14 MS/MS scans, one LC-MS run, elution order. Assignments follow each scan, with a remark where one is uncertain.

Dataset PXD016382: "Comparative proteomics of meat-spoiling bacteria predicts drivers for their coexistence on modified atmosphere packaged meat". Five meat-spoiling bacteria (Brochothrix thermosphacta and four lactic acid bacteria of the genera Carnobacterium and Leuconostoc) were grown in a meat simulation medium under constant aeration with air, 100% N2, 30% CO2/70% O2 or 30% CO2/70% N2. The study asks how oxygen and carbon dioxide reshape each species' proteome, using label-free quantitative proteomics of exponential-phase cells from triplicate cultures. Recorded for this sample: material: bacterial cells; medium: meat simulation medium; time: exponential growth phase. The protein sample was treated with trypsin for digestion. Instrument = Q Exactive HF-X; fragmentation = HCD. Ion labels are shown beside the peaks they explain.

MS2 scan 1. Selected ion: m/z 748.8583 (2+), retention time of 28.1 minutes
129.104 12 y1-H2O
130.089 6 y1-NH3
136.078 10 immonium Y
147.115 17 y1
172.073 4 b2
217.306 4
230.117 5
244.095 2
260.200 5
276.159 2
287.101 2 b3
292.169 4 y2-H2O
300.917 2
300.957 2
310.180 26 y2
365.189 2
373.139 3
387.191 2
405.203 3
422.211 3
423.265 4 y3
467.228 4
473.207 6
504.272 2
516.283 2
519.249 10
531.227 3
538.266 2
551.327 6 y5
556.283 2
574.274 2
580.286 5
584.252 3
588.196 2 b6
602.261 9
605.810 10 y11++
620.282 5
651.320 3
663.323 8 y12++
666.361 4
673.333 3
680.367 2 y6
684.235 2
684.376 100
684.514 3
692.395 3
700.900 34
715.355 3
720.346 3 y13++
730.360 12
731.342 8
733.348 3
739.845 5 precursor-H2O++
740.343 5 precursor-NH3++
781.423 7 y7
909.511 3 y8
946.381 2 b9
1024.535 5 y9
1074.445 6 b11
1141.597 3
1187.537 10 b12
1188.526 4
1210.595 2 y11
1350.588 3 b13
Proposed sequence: GNN(deam)GEDKTEGAIYK - very high, 99%
Taxon: Carnobacterium maltaromaticum
Precursor neutral mass: 1495.702 Da
Residues whose order the peaks leave open: G4-E5, G10-A11

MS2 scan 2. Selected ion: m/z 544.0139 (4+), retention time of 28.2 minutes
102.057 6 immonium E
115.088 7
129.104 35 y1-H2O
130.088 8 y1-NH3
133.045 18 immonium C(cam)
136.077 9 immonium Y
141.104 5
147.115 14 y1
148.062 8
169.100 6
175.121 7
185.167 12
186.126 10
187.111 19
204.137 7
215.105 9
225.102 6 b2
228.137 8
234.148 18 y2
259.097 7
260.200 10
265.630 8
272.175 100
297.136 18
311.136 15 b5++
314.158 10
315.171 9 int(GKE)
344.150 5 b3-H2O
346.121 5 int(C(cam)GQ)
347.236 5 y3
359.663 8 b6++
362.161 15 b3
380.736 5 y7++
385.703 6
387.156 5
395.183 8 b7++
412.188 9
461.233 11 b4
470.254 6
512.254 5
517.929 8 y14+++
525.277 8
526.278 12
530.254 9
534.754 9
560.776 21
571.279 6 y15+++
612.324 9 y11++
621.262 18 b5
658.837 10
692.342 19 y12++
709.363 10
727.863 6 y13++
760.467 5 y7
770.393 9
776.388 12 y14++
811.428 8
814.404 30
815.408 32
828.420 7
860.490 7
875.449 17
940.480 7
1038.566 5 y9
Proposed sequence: SHHVC(cam)PAC(cam)GQYDGKEVISK isolated at M+1 - very high, 99%
Taxon: Carnobacterium maltaromaticum
Precursor neutral mass: 2172.026 Da (M+1 peak)
Residues whose order the peaks leave open: S1-H2, G9-Q10, Y11-D12, G13-V16

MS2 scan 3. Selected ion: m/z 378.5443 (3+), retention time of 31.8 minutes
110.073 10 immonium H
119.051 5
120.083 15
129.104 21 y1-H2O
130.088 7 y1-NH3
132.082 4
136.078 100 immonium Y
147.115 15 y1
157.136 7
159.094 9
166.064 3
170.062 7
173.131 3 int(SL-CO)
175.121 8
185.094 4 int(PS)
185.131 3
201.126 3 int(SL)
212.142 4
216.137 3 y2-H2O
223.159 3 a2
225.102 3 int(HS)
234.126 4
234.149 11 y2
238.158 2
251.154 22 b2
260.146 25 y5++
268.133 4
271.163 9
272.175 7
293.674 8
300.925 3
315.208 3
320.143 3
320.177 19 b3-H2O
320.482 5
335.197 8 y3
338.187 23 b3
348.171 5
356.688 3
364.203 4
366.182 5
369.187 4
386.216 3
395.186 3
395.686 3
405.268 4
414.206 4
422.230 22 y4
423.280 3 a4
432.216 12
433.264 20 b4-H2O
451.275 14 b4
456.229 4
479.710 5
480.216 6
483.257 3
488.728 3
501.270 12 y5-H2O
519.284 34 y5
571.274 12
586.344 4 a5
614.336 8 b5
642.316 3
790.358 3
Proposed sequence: LHSLYPSTSK isolated at M+1 - very high, 99%
Taxon: Carnobacterium maltaromaticum
Precursor neutral mass: 1132.611 Da (M+1 peak)
Residues whose order the peaks leave open: L1-H2

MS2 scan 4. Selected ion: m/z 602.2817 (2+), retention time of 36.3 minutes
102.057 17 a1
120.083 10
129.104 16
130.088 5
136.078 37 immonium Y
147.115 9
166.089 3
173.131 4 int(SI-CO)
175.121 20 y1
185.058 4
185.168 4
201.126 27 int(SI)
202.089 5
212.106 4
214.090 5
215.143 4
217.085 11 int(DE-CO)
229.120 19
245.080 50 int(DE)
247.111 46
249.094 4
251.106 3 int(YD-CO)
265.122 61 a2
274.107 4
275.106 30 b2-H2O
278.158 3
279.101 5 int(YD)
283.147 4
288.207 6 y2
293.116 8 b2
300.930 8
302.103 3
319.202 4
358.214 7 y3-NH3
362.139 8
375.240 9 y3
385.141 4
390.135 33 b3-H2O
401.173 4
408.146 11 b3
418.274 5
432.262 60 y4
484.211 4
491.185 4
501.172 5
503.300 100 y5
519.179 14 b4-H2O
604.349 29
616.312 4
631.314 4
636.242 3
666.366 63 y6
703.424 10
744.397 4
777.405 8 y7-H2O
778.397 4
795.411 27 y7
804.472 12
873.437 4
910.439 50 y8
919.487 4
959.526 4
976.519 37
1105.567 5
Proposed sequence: EYDEYAGSIR isolated at M+1 - very high, 99%
Taxon: Carnobacterium maltaromaticum
Precursor neutral mass: 1202.549 Da (M+1 peak)
Residues whose order the peaks leave open: E1-Y2

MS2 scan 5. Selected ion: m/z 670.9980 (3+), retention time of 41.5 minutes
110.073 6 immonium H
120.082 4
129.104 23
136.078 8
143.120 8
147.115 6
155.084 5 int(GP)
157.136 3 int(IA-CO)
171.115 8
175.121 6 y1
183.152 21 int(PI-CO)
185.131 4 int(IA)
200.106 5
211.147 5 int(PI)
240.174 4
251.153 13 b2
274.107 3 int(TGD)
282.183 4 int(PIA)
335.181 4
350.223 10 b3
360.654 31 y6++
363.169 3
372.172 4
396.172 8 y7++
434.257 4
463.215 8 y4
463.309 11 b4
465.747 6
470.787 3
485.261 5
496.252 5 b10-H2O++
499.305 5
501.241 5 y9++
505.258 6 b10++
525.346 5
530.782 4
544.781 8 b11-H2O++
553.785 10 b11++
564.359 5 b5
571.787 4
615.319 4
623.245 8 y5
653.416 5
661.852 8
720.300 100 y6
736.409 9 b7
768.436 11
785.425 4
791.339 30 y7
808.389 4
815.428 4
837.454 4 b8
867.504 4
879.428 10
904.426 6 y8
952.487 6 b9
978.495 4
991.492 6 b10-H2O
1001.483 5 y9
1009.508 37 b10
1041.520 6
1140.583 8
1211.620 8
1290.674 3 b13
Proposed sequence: HLVITGDTDGPIAPC(cam)GAC(cam)R isolated at M+1 - very high, 99%
Taxon: Carnobacterium maltaromaticum
Precursor neutral mass: 2009.972 Da (M+1 peak)
Residues whose order the peaks leave open: H1-L2, G6-D7, G16-C18

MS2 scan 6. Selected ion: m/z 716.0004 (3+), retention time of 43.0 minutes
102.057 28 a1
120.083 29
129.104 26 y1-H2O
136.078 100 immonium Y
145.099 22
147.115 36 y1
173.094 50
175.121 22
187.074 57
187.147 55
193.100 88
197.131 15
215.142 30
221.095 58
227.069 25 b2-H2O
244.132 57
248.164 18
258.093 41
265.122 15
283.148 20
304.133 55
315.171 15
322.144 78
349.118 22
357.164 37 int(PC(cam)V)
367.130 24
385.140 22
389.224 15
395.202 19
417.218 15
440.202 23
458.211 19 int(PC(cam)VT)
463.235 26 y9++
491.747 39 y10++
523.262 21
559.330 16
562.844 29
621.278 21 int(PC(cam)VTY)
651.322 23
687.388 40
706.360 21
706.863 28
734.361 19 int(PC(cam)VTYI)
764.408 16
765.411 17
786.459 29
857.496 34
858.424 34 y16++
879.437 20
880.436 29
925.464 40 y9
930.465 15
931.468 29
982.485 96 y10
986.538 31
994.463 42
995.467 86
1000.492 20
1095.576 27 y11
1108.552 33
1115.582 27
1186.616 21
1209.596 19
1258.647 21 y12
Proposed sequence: EDGEPC(cam)VTYIGPN(-nh3)GAGHYVK - very low, 35%
Precursor neutral mass: 2144.979 Da

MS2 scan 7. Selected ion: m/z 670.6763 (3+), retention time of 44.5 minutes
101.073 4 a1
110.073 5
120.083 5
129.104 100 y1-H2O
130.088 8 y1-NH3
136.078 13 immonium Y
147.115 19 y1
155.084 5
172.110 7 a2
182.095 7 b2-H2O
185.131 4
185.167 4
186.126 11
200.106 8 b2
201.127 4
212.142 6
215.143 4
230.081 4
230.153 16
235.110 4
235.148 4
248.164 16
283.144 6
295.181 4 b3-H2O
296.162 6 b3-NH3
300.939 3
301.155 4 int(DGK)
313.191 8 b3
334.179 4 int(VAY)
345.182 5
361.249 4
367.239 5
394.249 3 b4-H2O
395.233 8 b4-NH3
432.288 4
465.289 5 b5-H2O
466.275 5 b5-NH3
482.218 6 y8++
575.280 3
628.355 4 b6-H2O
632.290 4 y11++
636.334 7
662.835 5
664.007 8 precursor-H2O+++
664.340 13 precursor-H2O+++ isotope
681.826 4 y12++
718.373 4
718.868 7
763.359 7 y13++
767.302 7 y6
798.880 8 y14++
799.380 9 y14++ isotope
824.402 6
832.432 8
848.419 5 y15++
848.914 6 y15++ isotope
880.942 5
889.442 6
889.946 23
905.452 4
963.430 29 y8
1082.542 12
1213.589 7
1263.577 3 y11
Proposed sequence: QAIVAYVDGKPVGC(cam)GC(cam)WK isolated at M+2 - very high, 99%
Taxon: Carnobacterium maltaromaticum
Precursor neutral mass: 2009.007 Da (M+2 peak)
Residues whose order the peaks leave open: Q1-A2, D8-K10, P11-V12, G13-W17

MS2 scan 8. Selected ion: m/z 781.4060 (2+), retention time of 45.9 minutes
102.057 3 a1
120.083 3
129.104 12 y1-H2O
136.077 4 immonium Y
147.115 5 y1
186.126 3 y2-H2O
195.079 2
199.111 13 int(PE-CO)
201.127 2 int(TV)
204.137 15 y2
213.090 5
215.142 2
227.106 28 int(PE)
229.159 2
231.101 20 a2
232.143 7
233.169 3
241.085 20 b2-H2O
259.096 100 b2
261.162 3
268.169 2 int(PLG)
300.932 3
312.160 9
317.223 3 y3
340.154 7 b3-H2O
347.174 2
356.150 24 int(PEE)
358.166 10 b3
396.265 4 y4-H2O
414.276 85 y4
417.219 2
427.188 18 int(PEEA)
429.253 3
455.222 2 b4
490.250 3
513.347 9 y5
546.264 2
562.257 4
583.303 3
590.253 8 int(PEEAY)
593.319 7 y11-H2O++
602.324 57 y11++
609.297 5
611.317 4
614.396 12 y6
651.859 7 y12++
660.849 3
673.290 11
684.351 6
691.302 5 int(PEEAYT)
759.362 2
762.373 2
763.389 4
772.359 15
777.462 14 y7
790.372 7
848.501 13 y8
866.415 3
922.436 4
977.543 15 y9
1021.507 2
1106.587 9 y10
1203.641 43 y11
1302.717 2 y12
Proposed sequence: EEVPEEAYTVPLGK isolated at M+1 - very high, 99%
Taxon: Carnobacterium maltaromaticum
Precursor neutral mass: 1560.797 Da (M+1 peak)
Residues whose order the peaks leave open: none

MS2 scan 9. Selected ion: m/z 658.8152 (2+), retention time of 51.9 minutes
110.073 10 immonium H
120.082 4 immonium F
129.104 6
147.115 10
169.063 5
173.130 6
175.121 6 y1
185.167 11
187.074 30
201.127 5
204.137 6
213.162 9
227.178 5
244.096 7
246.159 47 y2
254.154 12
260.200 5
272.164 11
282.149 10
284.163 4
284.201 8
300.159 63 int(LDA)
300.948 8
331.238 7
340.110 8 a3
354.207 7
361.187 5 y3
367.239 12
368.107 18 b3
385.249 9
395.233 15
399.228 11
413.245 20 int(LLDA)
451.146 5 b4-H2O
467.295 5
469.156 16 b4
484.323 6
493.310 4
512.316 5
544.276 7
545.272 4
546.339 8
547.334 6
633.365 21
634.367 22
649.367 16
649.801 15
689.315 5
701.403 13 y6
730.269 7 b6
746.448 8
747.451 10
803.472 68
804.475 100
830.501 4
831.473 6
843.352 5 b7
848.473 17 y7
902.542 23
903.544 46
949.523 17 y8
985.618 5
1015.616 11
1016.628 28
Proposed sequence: C(pyrocam)SHTFNLLDAR - moderate, 70%
Precursor neutral mass: 1315.616 Da

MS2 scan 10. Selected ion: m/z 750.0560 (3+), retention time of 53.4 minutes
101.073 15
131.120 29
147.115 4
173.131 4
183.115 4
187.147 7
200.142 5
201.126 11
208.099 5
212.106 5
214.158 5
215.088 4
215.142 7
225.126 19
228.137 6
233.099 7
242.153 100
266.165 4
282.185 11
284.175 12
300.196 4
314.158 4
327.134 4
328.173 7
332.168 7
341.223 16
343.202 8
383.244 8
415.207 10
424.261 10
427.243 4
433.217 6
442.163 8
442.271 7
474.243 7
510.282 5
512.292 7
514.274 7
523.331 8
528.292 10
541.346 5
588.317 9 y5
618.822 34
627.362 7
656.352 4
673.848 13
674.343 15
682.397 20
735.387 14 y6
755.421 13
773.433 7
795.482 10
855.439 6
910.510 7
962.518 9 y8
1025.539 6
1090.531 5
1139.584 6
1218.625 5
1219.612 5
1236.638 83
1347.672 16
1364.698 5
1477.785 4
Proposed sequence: GELTEKADEQAINIFGENLR isolated at M+1 - low, 55%
Precursor neutral mass: 2247.146 Da (M+1 peak)

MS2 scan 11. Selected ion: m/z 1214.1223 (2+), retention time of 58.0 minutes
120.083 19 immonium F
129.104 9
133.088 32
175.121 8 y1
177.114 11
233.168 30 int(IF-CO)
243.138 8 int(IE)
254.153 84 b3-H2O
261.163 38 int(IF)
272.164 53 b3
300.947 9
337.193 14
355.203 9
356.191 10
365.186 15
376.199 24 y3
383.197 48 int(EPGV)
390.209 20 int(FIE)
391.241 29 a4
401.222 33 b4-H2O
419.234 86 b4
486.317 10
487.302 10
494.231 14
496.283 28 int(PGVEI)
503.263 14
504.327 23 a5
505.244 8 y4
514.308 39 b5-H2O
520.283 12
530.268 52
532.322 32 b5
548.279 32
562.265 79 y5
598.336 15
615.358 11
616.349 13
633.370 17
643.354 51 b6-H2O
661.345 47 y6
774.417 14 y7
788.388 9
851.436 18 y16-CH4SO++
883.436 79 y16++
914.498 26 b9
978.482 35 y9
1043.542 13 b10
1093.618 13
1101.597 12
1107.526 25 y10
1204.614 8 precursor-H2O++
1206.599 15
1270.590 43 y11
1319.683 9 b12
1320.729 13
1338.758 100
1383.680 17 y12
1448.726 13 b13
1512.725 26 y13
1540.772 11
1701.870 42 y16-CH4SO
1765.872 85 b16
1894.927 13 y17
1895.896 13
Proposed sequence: GTIFIEPGVEIYEGM(ox)IVGENSR isolated at M+1 - very high, 99%
Taxon: Carnobacterium maltaromaticum
Precursor neutral mass: 2426.230 Da (M+1 peak)
Residues whose order the peaks leave open: G1-I3, P7-V9, G14-M15, N20-S21

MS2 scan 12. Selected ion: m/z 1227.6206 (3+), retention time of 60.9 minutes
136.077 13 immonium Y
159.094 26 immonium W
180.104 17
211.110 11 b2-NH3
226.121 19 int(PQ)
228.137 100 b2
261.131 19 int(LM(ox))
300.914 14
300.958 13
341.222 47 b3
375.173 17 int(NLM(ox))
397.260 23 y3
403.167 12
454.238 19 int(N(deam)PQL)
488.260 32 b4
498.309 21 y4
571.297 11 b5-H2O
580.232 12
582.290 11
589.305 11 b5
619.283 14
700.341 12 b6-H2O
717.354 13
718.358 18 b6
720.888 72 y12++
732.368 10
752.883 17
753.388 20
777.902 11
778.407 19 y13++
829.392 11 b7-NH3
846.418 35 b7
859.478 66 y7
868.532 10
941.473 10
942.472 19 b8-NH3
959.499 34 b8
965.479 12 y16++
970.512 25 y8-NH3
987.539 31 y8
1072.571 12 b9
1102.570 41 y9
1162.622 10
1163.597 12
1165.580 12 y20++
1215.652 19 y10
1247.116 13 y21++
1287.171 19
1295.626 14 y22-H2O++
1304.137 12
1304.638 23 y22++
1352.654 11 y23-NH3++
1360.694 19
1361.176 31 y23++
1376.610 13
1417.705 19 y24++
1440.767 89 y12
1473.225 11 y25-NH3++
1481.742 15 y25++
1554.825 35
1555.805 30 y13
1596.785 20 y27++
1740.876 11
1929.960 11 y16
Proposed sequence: INLM(ox)TEQIIDYTAEVTSWN(deam)PQLDQPTYTHLK isolated at M+1 - high, 90%
Taxon: Carnobacterium maltaromaticum
Precursor neutral mass: 3679.840 Da (M+1 peak)
Residues whose order the peaks leave open: I1-N2, T12-V15, T16-W18, P20-Q21, P25-Y27, H29-K31

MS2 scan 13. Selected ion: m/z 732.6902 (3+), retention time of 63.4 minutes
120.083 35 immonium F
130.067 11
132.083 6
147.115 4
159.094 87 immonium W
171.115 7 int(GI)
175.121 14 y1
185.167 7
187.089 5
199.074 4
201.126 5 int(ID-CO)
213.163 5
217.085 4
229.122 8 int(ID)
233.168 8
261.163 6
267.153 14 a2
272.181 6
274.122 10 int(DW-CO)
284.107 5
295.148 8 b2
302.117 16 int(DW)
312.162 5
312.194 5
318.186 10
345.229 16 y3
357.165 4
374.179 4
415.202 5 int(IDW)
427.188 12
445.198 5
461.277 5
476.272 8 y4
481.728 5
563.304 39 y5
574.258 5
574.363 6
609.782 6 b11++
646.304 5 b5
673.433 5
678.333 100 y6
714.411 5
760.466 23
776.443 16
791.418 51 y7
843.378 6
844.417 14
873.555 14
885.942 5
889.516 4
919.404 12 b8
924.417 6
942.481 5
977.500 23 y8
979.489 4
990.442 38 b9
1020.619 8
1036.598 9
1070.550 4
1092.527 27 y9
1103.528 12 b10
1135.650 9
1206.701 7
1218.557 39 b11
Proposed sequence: FFVDHSADAIDWLDSMGIR isolated at M+1 - very high, 99%
Taxon: Carnobacterium maltaromaticum
Precursor neutral mass: 2195.049 Da (M+1 peak)
Residues whose order the peaks leave open: V3-H5, S6-D8, G17-I18

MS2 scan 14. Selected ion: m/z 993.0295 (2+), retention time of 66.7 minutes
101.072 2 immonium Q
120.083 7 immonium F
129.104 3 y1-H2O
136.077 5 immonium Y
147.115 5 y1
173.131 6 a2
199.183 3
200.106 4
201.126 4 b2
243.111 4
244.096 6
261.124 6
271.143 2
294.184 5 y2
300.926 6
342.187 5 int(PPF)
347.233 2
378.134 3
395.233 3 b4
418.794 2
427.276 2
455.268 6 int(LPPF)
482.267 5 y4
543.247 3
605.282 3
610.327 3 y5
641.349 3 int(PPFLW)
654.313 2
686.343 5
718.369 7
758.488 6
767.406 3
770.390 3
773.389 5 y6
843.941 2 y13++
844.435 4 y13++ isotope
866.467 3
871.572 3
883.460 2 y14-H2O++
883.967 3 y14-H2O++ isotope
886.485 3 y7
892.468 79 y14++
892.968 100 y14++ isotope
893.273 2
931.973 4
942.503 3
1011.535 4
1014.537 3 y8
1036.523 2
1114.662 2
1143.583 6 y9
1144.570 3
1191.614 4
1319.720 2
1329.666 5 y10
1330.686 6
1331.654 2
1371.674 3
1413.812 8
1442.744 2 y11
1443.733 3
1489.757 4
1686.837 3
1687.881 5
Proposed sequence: SLPPFLWEQIYQSTFK isolated at M+1 - very high, 99%
Taxon: Carnobacterium maltaromaticum
Precursor neutral mass: 1984.044 Da (M+1 peak)
Residues whose order the peaks leave open: S1-L2, S13-T14